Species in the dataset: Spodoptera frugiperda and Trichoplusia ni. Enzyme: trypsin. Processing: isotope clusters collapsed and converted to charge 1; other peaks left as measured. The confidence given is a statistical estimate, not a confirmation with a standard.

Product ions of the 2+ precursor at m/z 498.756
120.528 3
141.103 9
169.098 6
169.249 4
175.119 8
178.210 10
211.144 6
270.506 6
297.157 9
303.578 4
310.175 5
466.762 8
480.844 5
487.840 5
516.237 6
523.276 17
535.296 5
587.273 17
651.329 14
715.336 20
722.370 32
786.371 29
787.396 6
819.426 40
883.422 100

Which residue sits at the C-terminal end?
Arginine, symbol R.

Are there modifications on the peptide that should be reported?
Yes, the peptide has oxidation on M6.

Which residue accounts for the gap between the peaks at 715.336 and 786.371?
Gap of 71.035 observed, consistent with residue mass 71.037 for alanine (A).

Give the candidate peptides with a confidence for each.
  LPAQAM[+15.9949]GHR [95%]

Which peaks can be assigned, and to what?
mz,ion
141.103,int. PA-CO
169.098,int. PA
175.119,y1
211.144,b2
297.157,int. PAQ
516.237,y4
523.276,y5-CH4SO
587.273,y5
651.329,y6-CH4SO
715.336,y6
722.370,y7-CH4SO
786.371,y7
819.426,y8-CH4SO
883.422,y8